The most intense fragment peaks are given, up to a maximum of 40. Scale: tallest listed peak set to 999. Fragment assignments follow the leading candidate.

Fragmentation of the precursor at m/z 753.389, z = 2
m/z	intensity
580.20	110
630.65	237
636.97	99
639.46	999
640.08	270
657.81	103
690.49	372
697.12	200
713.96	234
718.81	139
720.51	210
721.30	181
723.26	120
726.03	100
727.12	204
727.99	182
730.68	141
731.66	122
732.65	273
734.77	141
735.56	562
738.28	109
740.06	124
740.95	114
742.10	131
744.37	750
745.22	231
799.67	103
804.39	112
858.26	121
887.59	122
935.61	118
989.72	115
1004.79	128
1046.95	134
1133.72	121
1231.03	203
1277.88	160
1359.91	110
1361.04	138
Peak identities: 989.72 = y(8) | 1046.95 = y(9) +G | 1133.72 = y(10) +S | 1277.88 = y(12) +GS | 639.46 = y(12)++ | 697.12 = y(13)++ +D | 1004.79 = b(10) | 1231.03 = b(12) +LL | 1359.91 = b(13) +E | 744.37 = precursor-H2O++
ID: LDGSSGTKEELLEK [99%]
Modifications: none
Matched intensity: 36%
Cleavages seen: 8 of 13
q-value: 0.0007
Observed mass: 1504.763 Da
Order taken from the database: G3-S4, T7-E10

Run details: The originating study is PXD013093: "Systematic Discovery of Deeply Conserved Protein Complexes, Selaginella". The sample was sourced from Selaginella moellendorffii. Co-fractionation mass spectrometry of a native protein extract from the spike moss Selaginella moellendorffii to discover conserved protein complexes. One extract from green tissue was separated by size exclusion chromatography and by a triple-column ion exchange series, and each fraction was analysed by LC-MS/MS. Recorded for this sample: run type: fraction series; material: green tissue; extract: native protein extract, size exclusion chromatography; fraction: SEC fraction 26. Digestion enzyme: trypsin. Instrument used: Orbitrap Fusion Lumos. Fragment masses are of low resolution, good to about 0.5 m/z.